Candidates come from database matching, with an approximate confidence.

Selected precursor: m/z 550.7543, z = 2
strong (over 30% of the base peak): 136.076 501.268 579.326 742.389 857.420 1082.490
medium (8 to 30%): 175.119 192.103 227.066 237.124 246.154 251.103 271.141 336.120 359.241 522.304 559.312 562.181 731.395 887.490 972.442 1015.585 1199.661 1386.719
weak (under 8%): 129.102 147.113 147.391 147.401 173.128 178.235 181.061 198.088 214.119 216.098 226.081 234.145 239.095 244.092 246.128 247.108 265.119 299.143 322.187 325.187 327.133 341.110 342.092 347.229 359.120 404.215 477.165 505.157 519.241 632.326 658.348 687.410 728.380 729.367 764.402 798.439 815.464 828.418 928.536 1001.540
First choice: QDDYGYIAR
Confidence in the match: 99%
Alternative assignments: none found
Modified residues: none
Calculated mass: 1099.4934 Da
Precursor error: +0.6 ppm
Bonds covered: 8 of 8
Ion assignments:
y1 175.119
y2 246.154
y3 359.241
y4 522.304
y5 579.326
y6 742.389
y7 857.420
y8 972.442
b2 244.092
b3 359.120
b2-H2O 226.081
b2-NH3 227.066
b3-H2O 341.110
b3-NH3 342.092
b4-NH3 505.157
b5-NH3 562.181
a2 216.098
int. DYG 336.120
Y immonium 136.076

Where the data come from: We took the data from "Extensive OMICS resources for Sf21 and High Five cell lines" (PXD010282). Organisms in this study: Spodoptera frugiperda and Trichoplusia ni. Proteolysis was carried out with trypsin. Multiply charged fragments may be listed at their singly charged m/z, since the data were charge-deconvoluted.